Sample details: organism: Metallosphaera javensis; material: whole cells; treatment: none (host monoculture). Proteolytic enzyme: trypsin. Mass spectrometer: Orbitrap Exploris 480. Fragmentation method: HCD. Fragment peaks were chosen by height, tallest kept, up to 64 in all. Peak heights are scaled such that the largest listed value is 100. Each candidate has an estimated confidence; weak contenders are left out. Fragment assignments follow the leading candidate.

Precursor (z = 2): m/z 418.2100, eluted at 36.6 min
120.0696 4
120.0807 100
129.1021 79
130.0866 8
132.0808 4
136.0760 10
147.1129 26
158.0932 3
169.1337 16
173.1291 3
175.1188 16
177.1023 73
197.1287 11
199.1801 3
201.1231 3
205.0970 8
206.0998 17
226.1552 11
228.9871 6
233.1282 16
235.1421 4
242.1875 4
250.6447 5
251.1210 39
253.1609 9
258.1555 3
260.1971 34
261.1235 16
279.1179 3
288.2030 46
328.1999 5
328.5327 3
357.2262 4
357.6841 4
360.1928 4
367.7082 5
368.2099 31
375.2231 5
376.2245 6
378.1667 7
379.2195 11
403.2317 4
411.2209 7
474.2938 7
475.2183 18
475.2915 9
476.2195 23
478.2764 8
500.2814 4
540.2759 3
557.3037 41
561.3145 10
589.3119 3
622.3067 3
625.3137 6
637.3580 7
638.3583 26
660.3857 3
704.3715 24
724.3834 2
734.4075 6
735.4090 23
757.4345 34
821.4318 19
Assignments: y1 175.12; y2 288.20; y3 403.23; y4 500.28; y4++ 250.64; y5 557.30; y6 704.37; b2 279.12; y1-NH3 158.09; y5-NH3 540.28; a2 251.12; imm. F 120.08
Peptide call: MFGPDIR (prob. 99%)
Mods: none; Precursor mass error: -0.4 ppm; Intensity explained: 30%; Neutral mass: 834.405 Da
Further peaks fit a co-eluting peptide: VPYVDLK, 2+, precursor 417.24. Ions: y1 147.11; b2 197.13; y2 260.20; b3 360.19; y3 375.22; y4 474.29; y5 637.36; y6 734.41